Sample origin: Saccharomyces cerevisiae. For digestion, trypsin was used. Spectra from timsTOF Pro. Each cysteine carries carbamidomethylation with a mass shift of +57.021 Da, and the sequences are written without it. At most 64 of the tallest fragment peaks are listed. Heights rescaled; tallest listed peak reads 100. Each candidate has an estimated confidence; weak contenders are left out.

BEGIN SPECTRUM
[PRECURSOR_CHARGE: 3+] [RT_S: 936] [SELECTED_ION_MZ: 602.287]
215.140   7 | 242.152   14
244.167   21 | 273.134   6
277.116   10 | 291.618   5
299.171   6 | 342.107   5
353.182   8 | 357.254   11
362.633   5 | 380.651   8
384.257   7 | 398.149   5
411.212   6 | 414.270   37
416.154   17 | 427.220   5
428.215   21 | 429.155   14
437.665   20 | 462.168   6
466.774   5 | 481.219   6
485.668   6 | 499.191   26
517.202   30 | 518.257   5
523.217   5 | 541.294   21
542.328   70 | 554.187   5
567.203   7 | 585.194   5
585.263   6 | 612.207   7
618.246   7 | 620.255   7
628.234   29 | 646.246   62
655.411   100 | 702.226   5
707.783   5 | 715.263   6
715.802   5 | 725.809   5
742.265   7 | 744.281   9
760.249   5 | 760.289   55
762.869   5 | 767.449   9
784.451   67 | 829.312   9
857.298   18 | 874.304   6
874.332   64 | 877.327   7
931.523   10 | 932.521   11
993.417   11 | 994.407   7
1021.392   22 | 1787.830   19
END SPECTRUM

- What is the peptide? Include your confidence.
    HYDTENNFEIQGLPK: very strong

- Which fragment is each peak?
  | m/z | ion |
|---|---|
| 244.167 | y2 |
| 357.254 | y3 |
| 414.270 | y4 |
| 542.328 | y5 |
| 655.411 | y6 |
| 784.451 | y7 |
| 931.523 | y8 |
| 416.154 | b3 |
| 517.202 | b4 |
| 646.246 | b5 |
| 760.289 | b6 |
| 380.651 | b6^2 |
| 874.332 | b7 |
| 437.665 | b7^2 |
| 1021.392 | b8 |
| 398.149 | b3-18 |
| 499.191 | b4-18 |
| 628.234 | b5-18 |
| 742.265 | b6-18 |
| 857.298 | b7-17 |
| 429.155 | b7-17^2 |
| 567.203 | b9-17^2 |
| 715.802 | b12-18^2 |
| 273.134 | a2 |
| 618.246 | a5 |
| 277.116 | int FE |
| 299.171 | int IQG |
| 428.215 | int EIQG |
| 518.257 | int FEIQ |
| 932.521 | y8 M+1 |

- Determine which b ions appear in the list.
  b3, b4, b5, b6, b7 and b8.

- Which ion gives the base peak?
  The peak at m/z 655.411 is the ion y6, which here means the last 6 residues (IQGLPK), charge 1+.

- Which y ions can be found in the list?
  y2, y3, y4, y5, y6, y7 and y8.